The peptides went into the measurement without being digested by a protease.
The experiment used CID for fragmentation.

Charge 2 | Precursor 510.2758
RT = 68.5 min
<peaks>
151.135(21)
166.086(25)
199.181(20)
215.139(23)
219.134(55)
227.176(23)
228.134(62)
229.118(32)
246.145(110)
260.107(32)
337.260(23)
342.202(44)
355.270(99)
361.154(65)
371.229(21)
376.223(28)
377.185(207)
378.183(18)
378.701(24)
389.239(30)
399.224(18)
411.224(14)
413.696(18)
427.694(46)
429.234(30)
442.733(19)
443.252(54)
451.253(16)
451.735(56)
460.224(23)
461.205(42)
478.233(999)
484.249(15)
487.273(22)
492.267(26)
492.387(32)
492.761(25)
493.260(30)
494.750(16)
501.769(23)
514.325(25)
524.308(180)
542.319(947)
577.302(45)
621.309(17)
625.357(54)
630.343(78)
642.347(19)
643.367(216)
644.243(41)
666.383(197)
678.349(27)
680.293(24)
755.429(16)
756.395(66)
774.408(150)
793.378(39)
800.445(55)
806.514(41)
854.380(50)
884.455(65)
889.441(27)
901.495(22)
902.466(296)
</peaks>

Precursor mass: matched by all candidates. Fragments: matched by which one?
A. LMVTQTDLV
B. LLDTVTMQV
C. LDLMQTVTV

Answer: B

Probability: 99%
Annotation: [(478.233, "y4"), (542.319, "b5"), (902.466, "b8"), (643.367, "b6"), (377.185, "y3"), (524.308, "b5-18"), (774.408, "b7"), (246.145, "y2"), (756.395, "b7-18"), (361.154, "int(TMQ)"), (884.455, "b8-18"), (228.134, "y2-18"), (625.357, "b6-18"), (443.252, "b4"), (577.302, "y5"), (342.202, "b3"), (461.205, "y4-17"), (793.378, "y7"), (229.118, "y2-17"), (260.107, "int(MQ)"), (429.234, "int(LDTV)"), (889.441, "y8-17"), (678.349, "y6"), (514.325, "a5"), (460.224, "y4-18"), (227.176, "b2"), (199.181, "a2")]